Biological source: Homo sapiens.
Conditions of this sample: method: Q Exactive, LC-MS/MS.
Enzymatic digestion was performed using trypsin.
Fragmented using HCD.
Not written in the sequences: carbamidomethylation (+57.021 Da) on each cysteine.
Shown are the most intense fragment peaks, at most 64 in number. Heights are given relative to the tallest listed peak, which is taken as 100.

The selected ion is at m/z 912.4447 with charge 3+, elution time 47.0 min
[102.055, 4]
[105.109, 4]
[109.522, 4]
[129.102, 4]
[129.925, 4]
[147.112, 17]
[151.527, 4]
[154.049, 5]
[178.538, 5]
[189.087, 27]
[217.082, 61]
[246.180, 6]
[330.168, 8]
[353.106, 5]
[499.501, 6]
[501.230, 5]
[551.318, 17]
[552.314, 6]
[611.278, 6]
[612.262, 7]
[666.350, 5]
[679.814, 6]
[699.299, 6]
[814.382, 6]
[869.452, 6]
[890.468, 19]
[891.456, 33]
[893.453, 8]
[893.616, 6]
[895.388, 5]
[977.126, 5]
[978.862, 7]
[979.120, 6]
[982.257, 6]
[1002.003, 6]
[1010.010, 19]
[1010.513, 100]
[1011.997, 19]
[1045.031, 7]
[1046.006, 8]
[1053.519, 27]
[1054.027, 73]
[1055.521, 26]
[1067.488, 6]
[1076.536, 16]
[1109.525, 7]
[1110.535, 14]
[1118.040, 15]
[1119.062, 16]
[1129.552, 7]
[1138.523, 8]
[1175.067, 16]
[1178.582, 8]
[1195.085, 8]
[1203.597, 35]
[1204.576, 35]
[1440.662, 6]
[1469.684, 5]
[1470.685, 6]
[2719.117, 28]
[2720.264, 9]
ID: SELGNQSPSTSSRQVTGQPQN(deam)ASFVK (confidence 0.80) / SELGNQSPSTSSRQVTGQ(deam)PQNASFVK (confidence 0.05)
Same sequence; the site is what is uncertain.
From protein: Torsin-1A-interacting protein 1 (TOR1AIP1, Q5JTV8)
Labelled peaks, assuming the first:
mz,ion
147.112,y1
246.180,y2
551.318,y5
666.350,y6
891.456,y8
1076.536,y10
1010.513,y19(2+)
1054.027,y20(2+)
1118.040,y21(2+)
1175.067,y22(2+)
1203.597,y23(2+)
217.082,b2
330.168,b3
501.230,b5
129.102,y1-H2O
1002.003,y19-NH3(2+)
1045.031,y20-H2O(2+)
1109.525,y21-NH3(2+)
1195.085,y23-NH3(2+)
611.278,b6-H2O
612.262,b6-NH3
699.299,b7-NH3
189.087,a2
102.055,imm(E)